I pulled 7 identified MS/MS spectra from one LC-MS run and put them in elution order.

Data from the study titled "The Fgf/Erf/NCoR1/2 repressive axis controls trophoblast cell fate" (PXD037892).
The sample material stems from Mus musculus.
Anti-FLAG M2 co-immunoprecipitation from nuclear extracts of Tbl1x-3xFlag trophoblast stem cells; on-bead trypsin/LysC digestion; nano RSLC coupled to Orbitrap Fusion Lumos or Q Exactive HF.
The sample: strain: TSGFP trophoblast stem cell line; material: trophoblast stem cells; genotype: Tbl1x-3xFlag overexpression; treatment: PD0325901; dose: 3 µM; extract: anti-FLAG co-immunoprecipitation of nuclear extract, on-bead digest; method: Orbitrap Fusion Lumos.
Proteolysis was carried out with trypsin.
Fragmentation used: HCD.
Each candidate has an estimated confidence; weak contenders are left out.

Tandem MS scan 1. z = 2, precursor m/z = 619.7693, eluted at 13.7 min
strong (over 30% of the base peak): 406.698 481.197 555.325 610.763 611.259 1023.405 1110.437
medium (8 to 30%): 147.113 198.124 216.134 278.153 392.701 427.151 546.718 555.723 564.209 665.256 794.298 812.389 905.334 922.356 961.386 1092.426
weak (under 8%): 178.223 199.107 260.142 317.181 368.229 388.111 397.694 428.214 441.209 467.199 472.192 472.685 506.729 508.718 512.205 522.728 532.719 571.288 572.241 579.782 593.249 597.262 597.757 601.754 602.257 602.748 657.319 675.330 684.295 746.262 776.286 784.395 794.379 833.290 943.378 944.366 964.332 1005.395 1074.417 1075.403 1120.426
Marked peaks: 147.11 = y1, 278.15 = y2, 427.15 = y3, 564.21 = y4, 665.26 = y5, 794.30 = y6, 922.36 = y7, 1023.41 = y8, 512.21 = y8^2, 1110.44 = y9, 555.72 = y9^2, 216.13 = b2, 317.18 = b3, 675.33 = b6, 812.39 = b7, 406.70 = b7^2, 961.39 = b8, 481.20 = b8^2, 1092.43 = b9, 546.72 = b9^2, 260.14 = y2-18, 776.29 = y6-18, 905.33 = y7-17, 1005.40 = y8-18, 198.12 = b2-18, 199.11 = b2-17, 428.21 = b4-17, 657.32 = b6-18, 794.38 = b7-18, 397.69 = b7-18^2, 943.38 = b8-18, 944.37 = b8-17, 472.19 = b8-18^2, 472.69 = b8-17^2, 1074.42 = b9-18, 1075.40 = b9-17, 784.40 = a7, 610.76 = precursor-18^2, 611.26 = precursor-17^2, 388.11 = int. THC(mmts)
Hits:
1. KSTQETHC(mmts)MK - confident, 99%
Chemical formula: C48H83N15O17S3
From protein: E3 ubiquitin-protein ligase TRIM21 (Trim21, Q62191)
Position in protein: 89-98
Species: Mus musculus
Precursor neutral mass: 1237.524 Da

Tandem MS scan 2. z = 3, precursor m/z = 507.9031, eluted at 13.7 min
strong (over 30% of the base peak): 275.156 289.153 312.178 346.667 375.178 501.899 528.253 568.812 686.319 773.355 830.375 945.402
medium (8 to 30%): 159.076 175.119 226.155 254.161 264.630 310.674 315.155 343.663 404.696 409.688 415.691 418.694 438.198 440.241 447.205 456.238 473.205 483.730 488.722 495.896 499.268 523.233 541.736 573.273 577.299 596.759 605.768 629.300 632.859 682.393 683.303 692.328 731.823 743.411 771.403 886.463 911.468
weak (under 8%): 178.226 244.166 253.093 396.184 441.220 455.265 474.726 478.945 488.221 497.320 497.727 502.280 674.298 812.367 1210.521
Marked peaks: 175.12 = y1, 312.18 = y2, 441.22 = y3, 528.25 = y4, 264.63 = y4^2, 629.30 = y5, 315.16 = y5^2, 686.32 = y6, 343.66 = y6^2, 773.36 = y7, 830.38 = y8, 415.69 = y8^2, 945.40 = y9, 473.21 = y9^2, 541.74 = y10^2, 683.30 = y12^2, 254.16 = b2, 440.24 = b3, 577.30 = b4, 289.15 = b4^2, 692.33 = b5, 346.67 = b5^2, 375.18 = b6^2, 418.69 = b7^2, 447.21 = b8^2, 497.73 = b9^2, 1210.52 = b11, 605.77 = b11^2, 674.30 = b12^2, 812.37 = y8-18, 409.69 = b7-18^2, 438.20 = b8-18^2, 488.72 = b9-18^2, 596.76 = b11-18^2, 501.90 = precursor-18^3, 159.08 = int. GT, 253.09 = int. HD
Hits:
1. RPWHDGSGTSEHR - confident, 99%
Chemical formula: C63H92N24O21
From protein: pre-mRNA 3' end processing protein WDR33 (Wdr33, Q8K4P0)
Position in protein: 1227-1239
Species: Mus musculus
Precursor neutral mass: 1520.687 Da

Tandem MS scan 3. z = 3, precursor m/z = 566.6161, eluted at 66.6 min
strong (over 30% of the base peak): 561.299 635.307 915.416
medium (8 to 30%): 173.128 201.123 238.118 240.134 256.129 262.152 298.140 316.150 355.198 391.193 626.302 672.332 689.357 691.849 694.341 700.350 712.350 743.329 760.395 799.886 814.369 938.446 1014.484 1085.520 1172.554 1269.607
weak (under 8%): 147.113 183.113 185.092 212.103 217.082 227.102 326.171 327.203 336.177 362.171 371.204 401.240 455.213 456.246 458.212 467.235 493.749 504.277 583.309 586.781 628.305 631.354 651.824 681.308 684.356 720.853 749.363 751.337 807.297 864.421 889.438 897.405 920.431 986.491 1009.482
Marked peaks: 147.11 = y1, 371.20 = y3, 628.31 = y5, 743.33 = y6, 814.37 = y7, 915.42 = y8, 458.21 = y8^2, 1014.48 = y9, 1085.52 = y10, 1172.55 = y11, 586.78 = y11^2, 1269.61 = y12, 635.31 = y12^2, 691.85 = y13^2, 749.36 = y14^2, 799.89 = y15^2, 201.12 = b2, 316.15 = b3, 684.36 = b7, 897.41 = y8-18, 626.30 = y12-18^2, 183.11 = b2-18, 298.14 = b3-18, 173.13 = a2, 185.09 = int. PS, 217.08 = int. TD, 238.12 = int. PSA-18, 256.13 = int. PSA, 326.17 = int. DLP, 355.20 = int. PSAV, 456.25 = int. PSAVT
Hits:
1. VTDLPSAVTADQESHK - confident, 99%
Chemical formula: C71H116N20O28
From protein: Protein ELYS (Ahctf1, Q8CJF7)
Position in protein: 1634-1649
Species: Mus musculus
Precursor neutral mass: 1696.826 Da

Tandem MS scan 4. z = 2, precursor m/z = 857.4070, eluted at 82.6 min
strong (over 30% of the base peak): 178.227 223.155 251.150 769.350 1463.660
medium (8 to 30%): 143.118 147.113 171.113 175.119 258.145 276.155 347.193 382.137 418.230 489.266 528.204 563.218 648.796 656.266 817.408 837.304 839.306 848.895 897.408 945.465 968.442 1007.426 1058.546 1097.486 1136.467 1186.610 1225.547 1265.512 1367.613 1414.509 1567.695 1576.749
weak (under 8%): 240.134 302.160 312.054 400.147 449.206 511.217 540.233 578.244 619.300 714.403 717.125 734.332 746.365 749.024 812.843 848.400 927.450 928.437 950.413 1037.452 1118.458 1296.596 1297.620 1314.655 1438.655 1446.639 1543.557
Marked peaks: 147.11 = y1, 276.16 = y2, 347.19 = y3, 418.23 = y4, 489.27 = y5, 746.37 = y7, 817.41 = y8, 945.47 = y9, 1058.55 = y10, 1186.61 = y11, 1314.66 = y12, 1463.66 = y13, 1576.75 = y14, 251.15 = b2, 400.15 = b3, 528.20 = b4, 656.27 = b5, 769.35 = b6, 897.41 = b7, 449.21 = b7^2, 968.44 = b8, 1097.49 = b9, 1225.55 = b10, 1296.60 = b11, 648.80 = b11^2, 1367.61 = b12, 1438.66 = b13, 1567.70 = b14, 258.15 = y2-18, 927.45 = y9-18, 928.44 = y9-17, 1446.64 = y13-17, 382.14 = b3-18, 223.16 = a2, 848.40 = precursor-18^2, 848.90 = precursor-17^2
Hits:
1. HLC(mmts)QQLQAEQAAAEK - confident, 99%
Chemical formula: C70H116N22O24S2
From protein: Nuclear mitotic apparatus protein 1 (Numa1, E9Q7G0)
Position in protein: 1361-1375
Species: Mus musculus
Precursor neutral mass: 1712.799 Da

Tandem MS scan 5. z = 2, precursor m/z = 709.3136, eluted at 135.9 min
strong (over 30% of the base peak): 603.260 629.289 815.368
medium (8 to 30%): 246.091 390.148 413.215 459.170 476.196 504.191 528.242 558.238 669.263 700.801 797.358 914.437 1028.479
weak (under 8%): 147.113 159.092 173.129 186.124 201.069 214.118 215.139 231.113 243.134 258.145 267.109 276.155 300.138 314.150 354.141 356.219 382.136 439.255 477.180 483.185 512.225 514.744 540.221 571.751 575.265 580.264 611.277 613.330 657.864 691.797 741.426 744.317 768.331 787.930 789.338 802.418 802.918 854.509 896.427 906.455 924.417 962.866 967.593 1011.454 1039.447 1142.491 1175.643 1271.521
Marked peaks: 147.11 = y1, 276.16 = y2, 413.22 = y3, 528.24 = y4, 629.29 = y5, 815.37 = y6, 914.44 = y7, 1028.48 = y8, 514.74 = y8^2, 580.26 = y9^2, 390.15 = b3, 504.19 = b4, 603.26 = b5, 789.34 = b6, 1271.52 = b10, 258.15 = y2-18, 611.28 = y5-18, 797.36 = y6-18, 896.43 = y7-18, 1011.45 = y8-17, 571.75 = y9-17^2, 231.11 = a2, 476.20 = a4, 575.27 = a5, 700.80 = precursor-17^2, 186.12 = int. NV-28, 214.12 = int. NV, 246.09 = int. MN, 267.11 = int. HE, 354.14 = int. TDH, 382.14 = int. DHE, 483.19 = int. TDHE, 540.22 = int. WTDH, 159.09 = imm. W
Hits:
1. (pyro)-QFMNVWTDHEK - confident, 99%
Chemical formula: C64H88N16O19S
From protein: Nuclear receptor corepressor 1 (Ncor1, Q60974)
Position in protein: 435-445
Species: Mus musculus
Precursor neutral mass: 1416.613 Da

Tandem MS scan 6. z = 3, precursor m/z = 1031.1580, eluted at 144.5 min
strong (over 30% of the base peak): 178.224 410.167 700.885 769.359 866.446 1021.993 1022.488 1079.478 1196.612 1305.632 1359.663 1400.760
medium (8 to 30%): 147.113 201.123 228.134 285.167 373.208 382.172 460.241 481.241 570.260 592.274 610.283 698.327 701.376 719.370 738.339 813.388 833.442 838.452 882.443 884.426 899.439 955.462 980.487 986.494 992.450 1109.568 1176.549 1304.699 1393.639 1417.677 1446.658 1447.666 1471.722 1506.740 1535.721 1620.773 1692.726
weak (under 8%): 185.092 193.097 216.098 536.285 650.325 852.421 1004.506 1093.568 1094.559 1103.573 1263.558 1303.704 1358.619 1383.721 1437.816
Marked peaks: 147.11 = y1, 852.42 = y8, 980.49 = y9, 1093.57 = y10, 1303.70 = y12, 1400.76 = y13, 700.89 = y13^2, 719.37 = b7, 1004.51 = b10, 1103.57 = b11, 1383.72 = y13-17, 986.49 = b10-18
Hits:
1. KYLAGADPSTVEM(ox)C(mmts)YPPIIQSGGNYNLK - probable, 90%
Chemical formula: C136H211N33O43S3
Precursor neutral mass: 3090.452 Da
Likely also present: VTLENFYSNLIAQHEER, charge 2, m/z 1032.01; its peaks: 201.12 = b2, 570.26 = y4, 698.33 = y5, 769.36 = y6, 882.44 = y7, 1109.57 = y9, 1196.61 = y10, 1359.66 = y11, 1506.74 = y12, 1620.77 = y13

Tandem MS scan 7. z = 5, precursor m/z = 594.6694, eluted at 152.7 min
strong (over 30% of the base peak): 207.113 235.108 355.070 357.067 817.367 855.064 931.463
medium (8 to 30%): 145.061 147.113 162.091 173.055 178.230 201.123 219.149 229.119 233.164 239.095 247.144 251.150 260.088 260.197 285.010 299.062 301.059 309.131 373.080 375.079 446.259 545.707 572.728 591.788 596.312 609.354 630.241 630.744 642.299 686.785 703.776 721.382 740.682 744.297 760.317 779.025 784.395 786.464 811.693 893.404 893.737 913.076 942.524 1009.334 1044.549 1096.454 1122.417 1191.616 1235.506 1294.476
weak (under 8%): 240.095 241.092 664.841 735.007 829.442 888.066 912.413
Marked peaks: 147.11 = y1, 260.20 = y2, 446.26 = y4, 784.40 = y7, 931.46 = y8, 1044.55 = y9, 1191.62 = y10, 596.31 = y10^2, 664.84 = y11^2, 721.38 = y12^2, 740.68 = y18^3, 779.03 = y19^3, 817.37 = y20^3, 855.06 = y21^3, 893.40 = y22^3, 912.41 = y23^3, 235.11 = b2, 207.11 = a2, 260.09 = int. SGD, 309.13 = int. NHG, 893.74 = y22^3 13C
Hits:
1. FSGDLDDQTC(mmts)REDLHFLFSNHGEIK - confident, 99%
Chemical formula: C128H189N35O43S2
From protein: Lupus La protein homolog (Ssb, P32067)
Position in protein: 235-259
Species: Mus musculus
Precursor neutral mass: 2968.311 Da